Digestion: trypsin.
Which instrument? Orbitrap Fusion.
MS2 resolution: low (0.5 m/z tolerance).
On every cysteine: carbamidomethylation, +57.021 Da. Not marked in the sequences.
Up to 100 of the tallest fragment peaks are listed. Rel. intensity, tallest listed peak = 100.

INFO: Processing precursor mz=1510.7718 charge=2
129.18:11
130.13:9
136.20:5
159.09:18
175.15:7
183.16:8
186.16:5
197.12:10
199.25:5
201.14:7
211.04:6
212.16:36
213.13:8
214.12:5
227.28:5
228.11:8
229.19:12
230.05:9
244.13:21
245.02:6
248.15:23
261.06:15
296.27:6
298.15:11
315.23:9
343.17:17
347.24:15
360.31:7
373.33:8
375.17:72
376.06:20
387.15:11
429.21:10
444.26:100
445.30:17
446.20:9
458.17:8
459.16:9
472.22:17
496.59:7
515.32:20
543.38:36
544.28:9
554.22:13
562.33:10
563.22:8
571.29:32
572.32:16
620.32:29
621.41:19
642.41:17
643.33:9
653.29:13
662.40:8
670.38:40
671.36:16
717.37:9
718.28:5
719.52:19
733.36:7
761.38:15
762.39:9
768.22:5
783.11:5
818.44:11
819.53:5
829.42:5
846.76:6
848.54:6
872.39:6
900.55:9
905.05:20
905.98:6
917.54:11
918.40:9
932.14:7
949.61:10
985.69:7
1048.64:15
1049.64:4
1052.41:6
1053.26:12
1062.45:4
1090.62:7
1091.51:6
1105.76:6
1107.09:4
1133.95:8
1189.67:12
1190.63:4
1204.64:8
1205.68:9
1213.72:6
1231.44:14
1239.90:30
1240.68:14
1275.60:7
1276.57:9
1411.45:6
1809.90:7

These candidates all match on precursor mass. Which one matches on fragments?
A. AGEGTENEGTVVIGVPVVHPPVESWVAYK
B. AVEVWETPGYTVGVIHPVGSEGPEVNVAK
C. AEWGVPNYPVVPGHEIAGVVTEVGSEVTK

The answer is C. Series b and y, matched ions: 3 for A, 1 for B and 20 for C.

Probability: 0.99
Assignments: 129.18 = y1-H2O | 136.20 = Y immonium | 159.09 = W immonium | 183.16 = b2-H2O | 201.14 = b2 | 248.15 = y2 | 347.24 = y3 | 387.15 = b3 | 444.26 = b4 | 445.30 = b4 M+1 | 515.32 = a5 | 543.38 = b5 | 544.28 = b5 M+1 | 620.32 = y6 | 719.52 = y7 | 848.54 = y8 | 905.05 = y18++ | 917.54 = b8 | 949.61 = y9 | 1048.64 = y10 | 1049.64 = y10 M+1 | 1204.64 = y12 | 1239.90 = y24++ | 1275.60 = y13